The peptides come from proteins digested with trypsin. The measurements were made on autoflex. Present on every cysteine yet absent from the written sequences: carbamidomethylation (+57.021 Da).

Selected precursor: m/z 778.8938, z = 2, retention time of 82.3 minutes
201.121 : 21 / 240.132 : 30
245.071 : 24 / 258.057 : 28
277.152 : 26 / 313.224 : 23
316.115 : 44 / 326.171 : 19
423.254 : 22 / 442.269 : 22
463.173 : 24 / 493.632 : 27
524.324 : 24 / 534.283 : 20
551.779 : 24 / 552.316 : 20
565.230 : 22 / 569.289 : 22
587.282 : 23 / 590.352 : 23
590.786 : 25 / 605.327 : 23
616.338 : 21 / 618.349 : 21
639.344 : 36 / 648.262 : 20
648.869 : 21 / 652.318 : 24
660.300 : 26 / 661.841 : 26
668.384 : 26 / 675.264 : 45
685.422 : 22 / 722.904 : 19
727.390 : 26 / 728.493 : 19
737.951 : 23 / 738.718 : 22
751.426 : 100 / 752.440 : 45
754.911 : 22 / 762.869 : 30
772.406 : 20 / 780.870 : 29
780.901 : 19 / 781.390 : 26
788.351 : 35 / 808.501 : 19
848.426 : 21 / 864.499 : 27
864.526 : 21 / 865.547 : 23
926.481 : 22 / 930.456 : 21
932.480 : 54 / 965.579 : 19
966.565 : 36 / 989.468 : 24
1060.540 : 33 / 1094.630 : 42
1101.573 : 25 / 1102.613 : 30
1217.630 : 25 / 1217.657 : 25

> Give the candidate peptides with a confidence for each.
DEAFETILSQYIK
Assignment confidence: 0.99

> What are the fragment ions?
751.426 → y6
675.264 → b6-H2O
316.115 → b3
1094.630 → y9
788.351 → b7-H2O
463.173 → b4
423.254 → y3
442.269 → internal ILSQ
864.526 → y7
534.283 → y4-NH3
965.579 → y8

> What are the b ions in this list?
b3 and b4.